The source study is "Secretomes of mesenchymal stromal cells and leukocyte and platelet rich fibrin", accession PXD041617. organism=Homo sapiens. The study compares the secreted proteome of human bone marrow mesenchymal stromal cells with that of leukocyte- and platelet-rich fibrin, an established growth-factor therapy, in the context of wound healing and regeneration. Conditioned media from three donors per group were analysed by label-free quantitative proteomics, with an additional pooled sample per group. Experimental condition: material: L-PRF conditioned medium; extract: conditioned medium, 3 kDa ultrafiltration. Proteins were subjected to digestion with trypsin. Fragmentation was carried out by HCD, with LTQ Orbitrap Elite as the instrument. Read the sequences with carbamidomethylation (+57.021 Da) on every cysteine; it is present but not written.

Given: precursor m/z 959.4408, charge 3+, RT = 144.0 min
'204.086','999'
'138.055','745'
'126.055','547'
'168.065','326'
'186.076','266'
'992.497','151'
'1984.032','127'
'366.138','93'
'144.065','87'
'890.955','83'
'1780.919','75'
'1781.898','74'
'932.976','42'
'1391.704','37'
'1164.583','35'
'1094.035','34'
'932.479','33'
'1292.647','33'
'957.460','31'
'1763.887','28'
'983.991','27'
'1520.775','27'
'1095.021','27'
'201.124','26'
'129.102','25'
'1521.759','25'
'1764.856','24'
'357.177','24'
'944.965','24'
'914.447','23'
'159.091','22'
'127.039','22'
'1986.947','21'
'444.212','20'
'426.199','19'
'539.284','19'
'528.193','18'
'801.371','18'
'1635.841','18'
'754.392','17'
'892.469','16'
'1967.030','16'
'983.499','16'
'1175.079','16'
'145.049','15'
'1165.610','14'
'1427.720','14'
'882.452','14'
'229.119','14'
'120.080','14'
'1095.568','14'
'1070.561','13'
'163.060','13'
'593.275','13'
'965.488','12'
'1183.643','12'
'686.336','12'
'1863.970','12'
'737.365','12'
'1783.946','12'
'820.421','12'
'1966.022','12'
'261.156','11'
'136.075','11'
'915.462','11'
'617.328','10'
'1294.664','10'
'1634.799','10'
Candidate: DLQSLEDILHQVEN[+1095.3966]K (prob. 0.90)
Formula: C118H194N24O58 | Mass error: +1.3 ppm | Intensity explained: 71% | Cleavages seen: 12 of 14 | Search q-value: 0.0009
Fragment annotation:
  129.102 y1-H2O
  138.055 oxonium HexNAc fragment
  144.065 oxonium HexNAc fragment
  168.065 oxonium HexNAc-2H2O
  186.076 oxonium HexNAc-H2O
  201.124 a2
  204.086 oxonium HexNAc
  229.119 b2
  261.156 y2
  357.177 b3
  366.138 oxonium HexHexNAc
  426.199 b4-H2O
  444.212 b4
  528.193 oxonium Hex2HexNAc
  539.284 b5-H2O
  617.328 y5
  686.336 b6
  737.365 y6-NH3
  754.392 y6
  801.371 b7
  890.955 Y0++
  914.447 b8
  992.497 Y1++
  1094.035 Y2++
  1095.568 y9
  1164.583 b10
  1175.079 Y3++
  1292.647 b11
  1391.704 b12
  1520.775 b13
  1634.799 b14
  1780.919 Y0